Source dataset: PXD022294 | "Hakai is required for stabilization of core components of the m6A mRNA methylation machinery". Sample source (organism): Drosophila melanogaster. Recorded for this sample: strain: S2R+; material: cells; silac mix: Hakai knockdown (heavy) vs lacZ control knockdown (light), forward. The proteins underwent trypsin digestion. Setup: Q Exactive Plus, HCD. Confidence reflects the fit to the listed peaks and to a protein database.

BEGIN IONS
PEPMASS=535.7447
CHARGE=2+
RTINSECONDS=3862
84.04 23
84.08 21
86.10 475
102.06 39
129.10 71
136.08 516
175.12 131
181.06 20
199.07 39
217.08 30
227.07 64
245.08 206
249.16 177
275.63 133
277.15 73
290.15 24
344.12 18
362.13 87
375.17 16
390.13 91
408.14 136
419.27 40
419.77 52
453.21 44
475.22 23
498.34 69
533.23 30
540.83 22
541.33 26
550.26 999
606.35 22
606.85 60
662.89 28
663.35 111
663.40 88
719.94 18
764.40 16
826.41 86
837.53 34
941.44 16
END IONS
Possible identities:
- EDYLPYDR [near certain, 99%]
Formula: C48H67N11O17
Calculated mass: 1069.4716 Da
Mass error: +3.0 ppm
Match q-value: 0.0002
Neutral mass: 1069.475 Da
Peak identities: 175.12 -> y1, 290.15 -> y2, 453.21 -> y3, 550.26 -> y4, 275.63 -> y4++, 663.35 -> y5, 826.41 -> y6, 941.44 -> y7, 245.08 -> b2, 408.14 -> b3, 533.23 -> y4-NH3, 227.07 -> b2-H2O, 390.13 -> b3-H2O, 102.06 -> a1, 217.08 -> a2, 249.16 -> YL-CO internal, 277.15 -> YL internal, 84.04 -> imm. E-H2O, 86.10 -> imm. L/I, 136.08 -> imm. Y